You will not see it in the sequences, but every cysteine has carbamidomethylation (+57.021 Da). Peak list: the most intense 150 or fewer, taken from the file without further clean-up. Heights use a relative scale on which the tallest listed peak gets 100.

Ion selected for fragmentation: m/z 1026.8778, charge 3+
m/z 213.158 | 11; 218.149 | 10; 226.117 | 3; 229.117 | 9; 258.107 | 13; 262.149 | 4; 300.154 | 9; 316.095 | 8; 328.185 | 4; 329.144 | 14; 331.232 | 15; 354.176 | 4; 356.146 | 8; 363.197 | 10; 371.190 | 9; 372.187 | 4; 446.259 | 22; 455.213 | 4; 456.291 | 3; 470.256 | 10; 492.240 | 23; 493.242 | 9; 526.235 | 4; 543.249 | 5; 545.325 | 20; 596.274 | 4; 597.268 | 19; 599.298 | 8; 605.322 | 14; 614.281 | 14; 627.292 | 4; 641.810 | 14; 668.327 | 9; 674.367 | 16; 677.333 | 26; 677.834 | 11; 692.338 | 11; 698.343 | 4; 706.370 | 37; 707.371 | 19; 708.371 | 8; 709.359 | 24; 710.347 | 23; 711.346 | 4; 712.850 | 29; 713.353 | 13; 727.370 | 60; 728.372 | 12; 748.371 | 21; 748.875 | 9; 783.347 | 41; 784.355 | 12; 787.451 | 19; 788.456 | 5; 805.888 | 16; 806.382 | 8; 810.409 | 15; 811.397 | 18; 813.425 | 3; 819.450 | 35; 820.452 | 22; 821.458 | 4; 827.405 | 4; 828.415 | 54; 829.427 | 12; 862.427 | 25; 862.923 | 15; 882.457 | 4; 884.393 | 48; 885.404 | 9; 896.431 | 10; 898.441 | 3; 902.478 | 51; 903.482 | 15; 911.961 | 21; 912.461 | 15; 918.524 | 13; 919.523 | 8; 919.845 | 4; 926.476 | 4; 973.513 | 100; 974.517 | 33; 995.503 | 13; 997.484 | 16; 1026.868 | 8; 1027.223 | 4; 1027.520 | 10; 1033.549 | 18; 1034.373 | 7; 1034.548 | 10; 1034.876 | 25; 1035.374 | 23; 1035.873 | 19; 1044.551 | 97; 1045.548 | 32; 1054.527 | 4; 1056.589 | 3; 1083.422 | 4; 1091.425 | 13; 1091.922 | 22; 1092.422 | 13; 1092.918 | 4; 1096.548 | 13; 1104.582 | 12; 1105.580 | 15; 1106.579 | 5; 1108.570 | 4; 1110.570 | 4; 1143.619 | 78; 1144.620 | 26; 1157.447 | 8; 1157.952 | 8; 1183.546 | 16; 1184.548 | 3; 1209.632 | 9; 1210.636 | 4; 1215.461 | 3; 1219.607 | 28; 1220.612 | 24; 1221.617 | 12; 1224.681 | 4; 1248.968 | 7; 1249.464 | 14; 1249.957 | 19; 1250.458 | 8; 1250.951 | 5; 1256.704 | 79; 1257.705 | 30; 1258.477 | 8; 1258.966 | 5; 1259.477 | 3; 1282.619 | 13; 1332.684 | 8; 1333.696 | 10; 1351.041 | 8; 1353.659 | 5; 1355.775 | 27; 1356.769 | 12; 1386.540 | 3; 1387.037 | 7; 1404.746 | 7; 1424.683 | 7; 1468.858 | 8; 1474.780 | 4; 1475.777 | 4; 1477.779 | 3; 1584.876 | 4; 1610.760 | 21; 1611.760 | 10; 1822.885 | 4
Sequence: GSVGAGNAITPEEVAAADLVIVAADIEVDLAK
Reliability: secure
Calculated monoisotopic mass: 3077.6132 Da
Precursor error: -0.5 ppm
Matched intensity: 50%
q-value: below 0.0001
Source protein: PTS system fructose-specific EIIB'BC component (fruA, P20966)
Neutral mass: 3077.612 Da
Peak labels: 218.149: y2, 331.232: y3, 446.259: y4, 545.325: y5, 674.367: y6, 787.451: y7, 902.478: y8, 973.513: y9, 1044.551: y10, 1143.619: y11, 1256.704: y12, 1355.775: y13, 1468.858: y14, 372.187: b5, 543.249: b7, 614.281: b8, 727.370: b9, 828.415: b10, 1183.546: b13, 1282.619: b14, 1353.659: b15, 1424.683: b16, 1610.760: b18, 819.450: y16-17^2, 226.117: b3-18, 354.176: b5-18, 596.274: b8-18, 709.359: b9-18, 710.347: b9-17, 810.409: b10-18, 811.397: b10-17, 1026.868: precursor^3, 213.158: internal LV, 229.117: internal EV, 258.107: internal AAD, 300.154: internal EVA, 328.185: internal DLV, 329.144: internal AAAD, 356.146: internal PEE, 371.190: internal EVAA, 455.213: internal PEEV, 711.346: b9-17 13C, 728.372: b9 13C, 788.456: y7 13C, 903.482: y8 13C, 974.517: y9 13C, 1045.548: y10 13C, 1144.620: y11 13C, 1184.548: b13 13C, 1257.705: y12 13C, 1356.769: y13 13C, 1611.760: b18 13C

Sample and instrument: The analysed material came from Escherichia coli. Experimental condition: strain: K-12; material: cell pellet; medium: M9 minimal medium with glucose. Proteins were digested with trypsin. Fragmentation was carried out by HCD, with Q Exactive Plus as the instrument.